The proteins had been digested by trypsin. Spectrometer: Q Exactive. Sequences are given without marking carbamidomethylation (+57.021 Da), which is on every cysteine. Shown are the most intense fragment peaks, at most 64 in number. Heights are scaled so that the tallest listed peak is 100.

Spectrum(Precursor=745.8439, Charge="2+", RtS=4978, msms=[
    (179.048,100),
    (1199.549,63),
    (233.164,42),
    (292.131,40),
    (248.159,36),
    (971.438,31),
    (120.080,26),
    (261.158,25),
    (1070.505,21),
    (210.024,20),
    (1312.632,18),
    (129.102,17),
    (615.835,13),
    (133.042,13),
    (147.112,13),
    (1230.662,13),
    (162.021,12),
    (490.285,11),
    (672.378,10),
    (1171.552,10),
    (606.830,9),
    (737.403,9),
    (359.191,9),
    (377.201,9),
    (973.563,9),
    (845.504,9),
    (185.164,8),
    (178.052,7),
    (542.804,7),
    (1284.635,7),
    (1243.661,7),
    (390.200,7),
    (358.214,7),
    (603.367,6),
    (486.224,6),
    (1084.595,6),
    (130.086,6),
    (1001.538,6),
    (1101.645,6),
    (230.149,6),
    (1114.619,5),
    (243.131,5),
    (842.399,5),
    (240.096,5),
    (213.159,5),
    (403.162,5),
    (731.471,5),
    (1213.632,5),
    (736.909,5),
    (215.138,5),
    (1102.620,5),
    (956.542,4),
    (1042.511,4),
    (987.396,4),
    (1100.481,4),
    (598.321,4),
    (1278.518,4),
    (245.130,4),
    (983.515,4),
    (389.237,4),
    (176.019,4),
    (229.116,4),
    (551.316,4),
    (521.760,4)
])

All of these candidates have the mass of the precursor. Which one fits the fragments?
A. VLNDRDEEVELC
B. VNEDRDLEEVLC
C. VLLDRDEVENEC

Option A.

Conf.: 99%
Explained peaks:
y1	179.05
y2	292.13
y10	1278.52
b2	213.16
b7	842.40
b8	971.44
b8^2	486.22
b9	1070.51
b10	1199.55
b11	1312.63
y3-18	403.16
a2	185.16
a9	1042.51
a10	1171.55
a11	1284.64
immonium C(cam)	133.04